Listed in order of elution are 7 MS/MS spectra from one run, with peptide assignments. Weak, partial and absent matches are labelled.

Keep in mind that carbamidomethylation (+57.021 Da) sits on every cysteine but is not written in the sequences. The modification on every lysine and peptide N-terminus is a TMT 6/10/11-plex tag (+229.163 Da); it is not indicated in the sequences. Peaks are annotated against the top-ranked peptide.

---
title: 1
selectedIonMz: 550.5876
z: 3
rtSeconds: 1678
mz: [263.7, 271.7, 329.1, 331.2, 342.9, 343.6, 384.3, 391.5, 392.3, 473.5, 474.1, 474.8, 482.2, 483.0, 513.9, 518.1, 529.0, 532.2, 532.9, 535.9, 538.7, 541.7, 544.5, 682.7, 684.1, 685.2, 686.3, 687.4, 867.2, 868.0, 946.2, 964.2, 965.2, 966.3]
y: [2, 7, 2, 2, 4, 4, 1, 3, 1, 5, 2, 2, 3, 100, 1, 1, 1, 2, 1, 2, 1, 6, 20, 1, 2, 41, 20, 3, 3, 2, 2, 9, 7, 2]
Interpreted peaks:
| m/z | ion |
|---|---|
| 483.0 | y(8)++ |
| 685.2 | b(4) |
| 686.3 | b(4) isotope |
| 544.5 | precursor-H2O+++ |
| 964.2 | y(8) |
| 965.2 | y(8) isotope |
| 473.5 | y(8)-H2O++ |
| 867.2 | y(7) |
| 868.0 | y(7) isotope |
Candidate: TPPCPPSCSCTR selected as M+1
How sure: 0.70

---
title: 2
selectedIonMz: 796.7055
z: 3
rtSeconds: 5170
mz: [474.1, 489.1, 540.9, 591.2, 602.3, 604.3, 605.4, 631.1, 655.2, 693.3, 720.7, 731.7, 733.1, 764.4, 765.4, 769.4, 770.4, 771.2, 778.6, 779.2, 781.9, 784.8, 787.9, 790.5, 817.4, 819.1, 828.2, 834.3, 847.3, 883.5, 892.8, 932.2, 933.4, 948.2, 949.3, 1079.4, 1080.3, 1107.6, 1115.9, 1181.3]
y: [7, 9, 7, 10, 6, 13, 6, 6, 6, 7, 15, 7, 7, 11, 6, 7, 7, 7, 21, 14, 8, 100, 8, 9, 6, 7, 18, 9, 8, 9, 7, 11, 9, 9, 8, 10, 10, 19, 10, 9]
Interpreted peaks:
| m/z | ion |
|---|---|
| 828.2 | b(13)++ |
| 720.7 | b(11)++ |
| 604.3 | y(5) or y(11)++ |
| 932.2 | b(6) |
| 1079.4 | b(7) |
| 834.3 | y(7) |
| 948.2 | y(8) |
| 790.5 | precursor-H2O+++ |
| 883.5 | b(14)-H2O++ |
| 489.1 | y(4) |
| 474.1 | b(2) |
| 733.1 | y(6) |
| 602.3 | b(3) |
| 817.4 | b(5) |
Candidate: IMQSQDFTDGSNTEDSNLR selected as M+1
How sure: 0.90
Not ruled out: IMQSQ[Deamidated]DFTDGSNTEDSNLR - 0.05
Mods: only the fixed ones
Formula: C94[13C]4H156N27[15N]O39S

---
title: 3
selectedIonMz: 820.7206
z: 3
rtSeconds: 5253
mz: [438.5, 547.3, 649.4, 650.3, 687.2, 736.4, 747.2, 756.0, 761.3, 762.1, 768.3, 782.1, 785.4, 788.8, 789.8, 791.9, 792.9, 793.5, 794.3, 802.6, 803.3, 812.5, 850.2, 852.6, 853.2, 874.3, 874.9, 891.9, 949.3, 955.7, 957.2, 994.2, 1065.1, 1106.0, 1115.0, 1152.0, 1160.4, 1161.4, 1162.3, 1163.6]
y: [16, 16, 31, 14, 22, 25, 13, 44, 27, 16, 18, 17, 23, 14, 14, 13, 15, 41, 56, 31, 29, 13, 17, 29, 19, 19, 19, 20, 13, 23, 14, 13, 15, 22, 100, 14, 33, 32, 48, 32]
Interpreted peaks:
| m/z | ion |
|---|---|
| 1115.0 | b(17)++ |
| 1162.3 | b(7) |
| 793.5 | b(11)++ |
| 1160.4 | y(11) |
| 649.4 | y(12)++ |
| 852.6 | y(15)++ |
| 761.3 | y(7) |
| 874.3 | y(8) |
| 850.2 | b(12)++ |
| 547.3 | y(5) |
| 957.2 | b(14)++ |
Candidate: HNCDFCVHGNDITLTVDGR selected as M+1
How sure: 0.85
Mods: only the fixed ones
Formula: C99[13C]4H160N31[15N]O34S2

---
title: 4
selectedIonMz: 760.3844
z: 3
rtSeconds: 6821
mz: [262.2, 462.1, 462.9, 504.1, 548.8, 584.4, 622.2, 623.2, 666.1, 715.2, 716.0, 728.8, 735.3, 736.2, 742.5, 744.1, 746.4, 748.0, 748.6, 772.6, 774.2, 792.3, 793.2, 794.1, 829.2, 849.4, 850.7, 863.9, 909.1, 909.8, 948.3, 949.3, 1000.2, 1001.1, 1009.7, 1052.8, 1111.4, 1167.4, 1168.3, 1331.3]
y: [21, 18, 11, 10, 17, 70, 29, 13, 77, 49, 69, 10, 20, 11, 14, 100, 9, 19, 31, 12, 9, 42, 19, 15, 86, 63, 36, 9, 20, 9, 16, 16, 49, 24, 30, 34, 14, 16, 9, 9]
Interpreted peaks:
| m/z | ion |
|---|---|
| 744.1 | b(13)++ |
| 829.2 | b(15)++ |
| 666.1 | b(11)++ |
| 584.4 | b(10)++ |
| 849.4 | y(8) |
| 715.2 | b(12)++ |
| 1000.2 | b(18)-H2O++ |
| 792.3 | y(7) |
| 1052.8 | b(19)++ |
| 622.2 | y(5) |
| 262.2 | y(2) |
| 909.1 | b(16)++ |
| 735.3 | y(6) |
| 462.1 | y(4) |
| 548.8 | b(9)++ |
| 1167.4 | b(10) |
| 948.3 | y(9) |
| 1111.4 | y(10) |
| 623.2 | y(5) isotope |
| 772.6 | b(14)++ |
| 736.2 | y(6) isotope |
| 1168.3 | b(10) isotope |
| 774.2 | y(7)-H2O |
Candidate: TFQSTSSGAAYVGGICSLSR selected as M+1
How sure: 0.99
Mods: only the fixed ones
Formula: C94[13C]4H157N26[15N]O33S

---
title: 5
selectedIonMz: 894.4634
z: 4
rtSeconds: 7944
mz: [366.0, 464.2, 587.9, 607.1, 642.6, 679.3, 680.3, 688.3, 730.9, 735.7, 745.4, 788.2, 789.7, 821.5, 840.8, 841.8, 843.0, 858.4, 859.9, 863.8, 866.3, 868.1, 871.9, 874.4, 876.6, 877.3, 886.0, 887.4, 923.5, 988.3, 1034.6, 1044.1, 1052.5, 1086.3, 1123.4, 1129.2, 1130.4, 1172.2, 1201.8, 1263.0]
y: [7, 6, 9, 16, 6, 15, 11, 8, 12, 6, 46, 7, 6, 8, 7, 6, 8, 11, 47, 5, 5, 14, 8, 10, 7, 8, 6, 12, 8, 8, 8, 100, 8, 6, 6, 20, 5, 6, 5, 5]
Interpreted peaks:
| m/z | ion |
|---|---|
| 745.4 | y(15)++ or b(14)++ |
| 887.4 | y(8) |
| 587.9 | b(10)++ |
| 1034.6 | b(21)-H2O++ or y(22)-H2O++ |
| 688.3 | b(13)++ |
| 886.0 | b(18)++ |
| 1172.2 | y(25)++ |
Candidate: VTAAEATAETGSGLPGAGSDLAVTGSDAVGPGSGGK selected as M+1
How sure: 0.60

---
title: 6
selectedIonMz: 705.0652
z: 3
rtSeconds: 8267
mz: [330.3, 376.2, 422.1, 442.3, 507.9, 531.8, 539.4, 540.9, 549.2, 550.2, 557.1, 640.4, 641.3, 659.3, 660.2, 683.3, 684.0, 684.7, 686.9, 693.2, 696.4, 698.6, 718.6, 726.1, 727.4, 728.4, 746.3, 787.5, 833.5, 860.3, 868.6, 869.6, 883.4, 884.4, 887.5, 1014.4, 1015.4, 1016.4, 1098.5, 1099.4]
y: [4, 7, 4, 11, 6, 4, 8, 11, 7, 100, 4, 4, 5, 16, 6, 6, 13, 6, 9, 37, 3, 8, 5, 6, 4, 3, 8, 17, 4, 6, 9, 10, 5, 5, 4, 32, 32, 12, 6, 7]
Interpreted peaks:
| m/z | ion |
|---|---|
| 550.2 | y(9)++ |
| 1014.4 | b(7) |
| 659.3 | y(4) |
| 684.0 | b(11)++ |
| 442.3 | b(6)++ |
| 540.9 | y(9)-H2O++ |
| 868.6 | b(15)++ |
| 746.3 | y(5) |
| 376.2 | y(1) |
| 1098.5 | y(9) |
| 660.2 | y(4) isotope |
| 883.4 | b(6) |
| 640.4 | b(10)++ |
| 330.3 | y(4)++ |
Candidate: SIPNLEMPPASSPVSK selected as M+1
How sure: 0.90
Mods: only the fixed ones
Formula: C88[13C]8H160N20[15N]2O28S

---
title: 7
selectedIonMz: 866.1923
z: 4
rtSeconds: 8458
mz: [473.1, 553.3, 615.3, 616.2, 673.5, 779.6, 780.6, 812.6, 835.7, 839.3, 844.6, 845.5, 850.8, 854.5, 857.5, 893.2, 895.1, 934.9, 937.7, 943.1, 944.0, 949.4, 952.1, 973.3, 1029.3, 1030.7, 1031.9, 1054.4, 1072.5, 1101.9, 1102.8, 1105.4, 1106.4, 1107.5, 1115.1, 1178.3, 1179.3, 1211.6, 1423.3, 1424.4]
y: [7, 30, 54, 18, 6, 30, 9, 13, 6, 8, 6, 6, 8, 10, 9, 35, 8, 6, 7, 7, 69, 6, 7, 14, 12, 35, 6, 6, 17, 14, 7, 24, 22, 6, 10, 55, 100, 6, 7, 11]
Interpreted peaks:
| m/z | ion |
|---|---|
| 1178.3 | b(19)++ |
| 615.3 | y(4) |
| 893.2 | b(14)++ |
| 1030.7 | b(16)++ |
| 553.3 | y(8)++ |
| 779.6 | b(12)++ |
| 1105.4 | y(8) or b(18)-H2O++ |
| 616.2 | y(4) isotope |
| 973.3 | b(15)++ |
| 839.3 | y(13)++ |
Candidate: SFQALHTANQMVNICDPAQPETYPAAK selected as M+1
How sure: 0.85
Mods: only the fixed ones
Formula: C146[13C]8H240N38[15N]2O46S2

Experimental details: The study's record names Homo sapiens and Mus musculus. Experimental condition: material: hippocampus; tmt channels: Ubqln2 knockout and wild type littermates mixed; method: TMT10-plex SPS-MS3, Orbitrap Fusion; fraction: 11. Proteins were proteolysed with trypsin. The peptide ions were fragmented by CID. MS2 resolution: low (0.5 m/z tolerance).